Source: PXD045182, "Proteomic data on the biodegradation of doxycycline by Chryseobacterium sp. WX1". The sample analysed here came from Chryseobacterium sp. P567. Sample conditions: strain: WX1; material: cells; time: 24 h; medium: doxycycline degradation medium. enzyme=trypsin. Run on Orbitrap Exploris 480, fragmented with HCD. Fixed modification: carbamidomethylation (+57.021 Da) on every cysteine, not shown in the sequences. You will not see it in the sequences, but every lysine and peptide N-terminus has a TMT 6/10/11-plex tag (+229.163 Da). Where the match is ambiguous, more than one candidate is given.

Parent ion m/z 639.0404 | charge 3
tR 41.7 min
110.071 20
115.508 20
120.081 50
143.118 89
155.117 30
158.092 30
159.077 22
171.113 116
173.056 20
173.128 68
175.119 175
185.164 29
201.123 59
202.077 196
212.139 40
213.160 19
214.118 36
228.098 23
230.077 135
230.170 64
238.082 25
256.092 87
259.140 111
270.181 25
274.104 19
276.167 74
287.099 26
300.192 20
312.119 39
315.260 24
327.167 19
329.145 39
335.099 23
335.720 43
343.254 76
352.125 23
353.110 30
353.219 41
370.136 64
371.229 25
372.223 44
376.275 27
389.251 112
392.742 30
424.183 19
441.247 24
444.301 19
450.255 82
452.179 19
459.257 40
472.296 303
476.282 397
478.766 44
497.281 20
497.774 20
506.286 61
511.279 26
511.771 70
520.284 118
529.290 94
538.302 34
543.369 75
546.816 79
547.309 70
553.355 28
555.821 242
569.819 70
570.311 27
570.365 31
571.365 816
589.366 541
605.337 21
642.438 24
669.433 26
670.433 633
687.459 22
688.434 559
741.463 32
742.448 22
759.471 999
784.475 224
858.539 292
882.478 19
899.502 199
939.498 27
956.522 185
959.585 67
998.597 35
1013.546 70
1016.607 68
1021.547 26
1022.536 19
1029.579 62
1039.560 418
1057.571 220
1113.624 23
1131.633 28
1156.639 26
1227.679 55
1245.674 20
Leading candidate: IEVVNDGTVAVLSLTR
Confidence in the match: very strong, 99%
Monoisotopic mass: 1914.0989 Da
Mass error: +0.3 ppm
Bonds covered: 15 of 15
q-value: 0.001
Protein match: Bifunctional oligoribonuclease/PAP phosphatase NrnA (EU348_01815, A0A411DHV8)
Matched peaks: 143.118 int VA-28, 158.092 y1-17, 159.077 int GT, 171.113 int VA, 173.056 int DG, 173.128 int TV-28, 175.119 y1, 185.164 int VL-28, 201.123 int TV, 213.160 int VL, 214.118 int VN, 230.077 int ND, 230.170 intact tag, 256.092 int DGT-18, 259.140 y2-17, 270.181 int VAV, 274.104 int DGT, 276.167 y2, 287.099 int NDG, 300.192 int VLS, 315.260 a1, 329.145 int VND, 343.254 b1, 371.229 int TVAV, 372.223 y3-17, 389.251 y3, 444.301 a2, 459.257 y4-17, 472.296 b2, 476.282 y4, 543.369 a3, 553.355 b3-18, 571.365 b3, 589.366 y5, 642.438 a4, 670.433 b4, 688.434 y6, 741.463 y7-18, 742.448 y7-17, 759.471 y7, 784.475 b5, 858.539 y8, 882.478 b6-17, 899.502 b6, 939.498 b7-17, 956.522 b7, 959.585 y9, 998.597 y10-18, 1016.607 y10, 1029.579 a8, 1039.560 b8-18, 1057.571 b8, 1113.624 y11-18, 1131.633 y11, 1156.639 b9, 1227.679 b10, 1245.674 y12